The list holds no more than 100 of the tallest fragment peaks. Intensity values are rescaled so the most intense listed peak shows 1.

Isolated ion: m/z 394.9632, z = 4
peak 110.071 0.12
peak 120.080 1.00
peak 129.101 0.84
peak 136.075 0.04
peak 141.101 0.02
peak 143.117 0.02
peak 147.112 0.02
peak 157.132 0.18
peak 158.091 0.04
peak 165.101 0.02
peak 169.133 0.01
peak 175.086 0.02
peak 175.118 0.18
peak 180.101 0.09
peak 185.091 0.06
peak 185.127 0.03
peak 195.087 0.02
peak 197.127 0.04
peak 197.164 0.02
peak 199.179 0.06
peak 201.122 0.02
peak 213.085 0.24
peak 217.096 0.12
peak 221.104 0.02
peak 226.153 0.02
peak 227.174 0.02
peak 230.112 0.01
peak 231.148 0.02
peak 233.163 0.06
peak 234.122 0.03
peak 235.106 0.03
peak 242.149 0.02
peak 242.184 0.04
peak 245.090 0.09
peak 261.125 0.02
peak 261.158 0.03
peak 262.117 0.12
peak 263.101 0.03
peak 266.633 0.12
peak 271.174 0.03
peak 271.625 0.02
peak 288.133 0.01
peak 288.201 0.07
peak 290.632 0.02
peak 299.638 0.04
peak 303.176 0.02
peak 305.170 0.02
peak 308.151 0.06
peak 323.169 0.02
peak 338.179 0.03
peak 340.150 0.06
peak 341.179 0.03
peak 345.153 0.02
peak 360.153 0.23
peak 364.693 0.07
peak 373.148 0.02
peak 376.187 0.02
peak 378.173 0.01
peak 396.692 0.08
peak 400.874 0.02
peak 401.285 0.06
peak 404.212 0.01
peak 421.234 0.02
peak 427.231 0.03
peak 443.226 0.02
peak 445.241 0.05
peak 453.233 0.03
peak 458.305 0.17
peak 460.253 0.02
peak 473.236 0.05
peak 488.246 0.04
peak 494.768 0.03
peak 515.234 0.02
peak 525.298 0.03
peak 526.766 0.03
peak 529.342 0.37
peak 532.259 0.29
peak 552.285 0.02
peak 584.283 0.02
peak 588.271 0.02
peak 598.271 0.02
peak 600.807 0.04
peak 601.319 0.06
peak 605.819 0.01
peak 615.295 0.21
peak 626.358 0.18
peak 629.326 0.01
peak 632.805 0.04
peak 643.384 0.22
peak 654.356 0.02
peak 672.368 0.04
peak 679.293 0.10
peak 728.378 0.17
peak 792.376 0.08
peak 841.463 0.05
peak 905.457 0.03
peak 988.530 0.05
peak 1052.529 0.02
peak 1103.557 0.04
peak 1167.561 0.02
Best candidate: ALKPDFIIM[+15.9949]HGYR
Reliability: confident, 99%
Modifications: oxidation on M9 | Error: +0.3 ppm | Explained intensity: 51% | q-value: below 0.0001 | Measured neutral mass: 1575.824 Da | Residues the ladder does not order: A1-L2, H10-G11
Fragment assignments: {"y1": 175.118, "y2": 338.179, "y4": 532.259, "y4(2+)": 266.633, "y5": 679.293, "y5(2+)": 340.150, "y6": 792.376, "y6(2+)": 396.692, "y7": 905.457, "y7(2+)": 453.233, "y8": 1052.529, "y8(2+)": 526.766, "y9": 1167.561, "y9(2+)": 584.283, "y10(2+)": 632.805, "b2": 185.127, "b5": 525.298, "b6": 672.368, "y1-NH3": 158.091, "y3-NH3": 378.173, "y4-NH3": 515.234, "y5-CH4SO": 615.295, "y5-CH4SO(2+)": 308.151, "y6-CH4SO": 728.378, "y6-CH4SO(2+)": 364.693, "y7-CH4SO": 841.463, "y7-CH4SO(2+)": 421.234, "y8-CH4SO": 988.530, "y8-CH4SO(2+)": 494.768, "y9-CH4SO": 1103.557, "y10-CH4SO(2+)": 600.807, "b4-NH3(2+)": 197.127, "b6-H2O": 654.356, "a2": 157.132, "internal KPD": 341.179, "internal PDF": 360.153, "internal DFI": 376.187, "internal PDFI": 473.236, "internal KPDF": 488.246, "immonium H": 110.071, "immonium F": 120.080, "immonium Y": 136.075}
Probable second peptide in the scan: FNAGLLR, charge 2, m/z 395.73; its peaks: b2 262.117, y2 288.201, y3 401.285, y4 458.305, y5 529.342, y6 643.384

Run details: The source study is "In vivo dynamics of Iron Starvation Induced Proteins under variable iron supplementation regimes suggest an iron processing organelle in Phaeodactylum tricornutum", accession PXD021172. The sample was sourced from Phaeodactylum tricornutum. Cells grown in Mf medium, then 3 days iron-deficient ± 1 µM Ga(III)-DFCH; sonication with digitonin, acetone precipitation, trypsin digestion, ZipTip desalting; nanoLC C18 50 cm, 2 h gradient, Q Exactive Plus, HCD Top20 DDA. Sample conditions: material: cells. Enzyme: trypsin. Recorded on Q Exactive Plus.